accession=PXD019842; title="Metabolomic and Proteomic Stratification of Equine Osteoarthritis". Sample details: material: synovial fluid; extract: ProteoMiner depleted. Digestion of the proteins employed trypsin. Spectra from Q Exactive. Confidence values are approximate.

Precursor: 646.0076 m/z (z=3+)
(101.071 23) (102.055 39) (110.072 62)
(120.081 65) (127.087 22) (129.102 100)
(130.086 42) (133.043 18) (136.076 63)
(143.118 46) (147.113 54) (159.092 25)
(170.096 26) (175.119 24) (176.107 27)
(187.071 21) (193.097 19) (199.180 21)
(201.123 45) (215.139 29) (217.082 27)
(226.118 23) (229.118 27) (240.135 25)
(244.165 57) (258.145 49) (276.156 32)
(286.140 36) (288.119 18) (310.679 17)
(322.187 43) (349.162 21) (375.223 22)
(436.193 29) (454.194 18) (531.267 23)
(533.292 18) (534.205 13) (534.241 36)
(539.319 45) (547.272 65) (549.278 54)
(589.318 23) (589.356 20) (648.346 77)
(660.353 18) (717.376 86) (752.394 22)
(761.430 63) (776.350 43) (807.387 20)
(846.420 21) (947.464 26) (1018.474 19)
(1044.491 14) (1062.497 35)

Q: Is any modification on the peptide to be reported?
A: No, there is none to report.

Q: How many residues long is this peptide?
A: It has 18 residues.

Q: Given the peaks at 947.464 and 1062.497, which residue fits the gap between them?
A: The separation is 115.033, consistent with aspartate (D) at residue mass 115.027.

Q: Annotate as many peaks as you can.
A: 147.113 y1 | 276.156 y2 | 375.223 y3 | 547.272 y5 | 660.353 y6 | 717.376 y7 | 846.420 y8 | 947.464 y9 | 1062.497 y10 | 349.162 b3 | 436.193 b4 | 549.278 b5 | 648.346 b6 | 761.430 b7 | 129.102 y1-H2O | 130.086 y1-NH3 | 258.145 y2-H2O | 1044.491 y10-H2O | 531.267 b5-H2O | 187.071 internal EG | 201.123 internal SL | 217.082 internal DT | 229.118 internal LD | 286.140 internal LGD | 288.119 internal TEG | 102.055 imm. E | 110.072 imm. H

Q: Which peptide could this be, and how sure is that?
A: PNHSLVLLDTEGLGDVEK
Estimated probability: 99%

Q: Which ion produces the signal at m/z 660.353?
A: At m/z 660.353: y6, corresponding to the last 6 residues (LGDVEK), charge 1+.

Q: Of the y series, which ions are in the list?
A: y1, y2, y3, y5, y6, y7, y8, y9 and y10.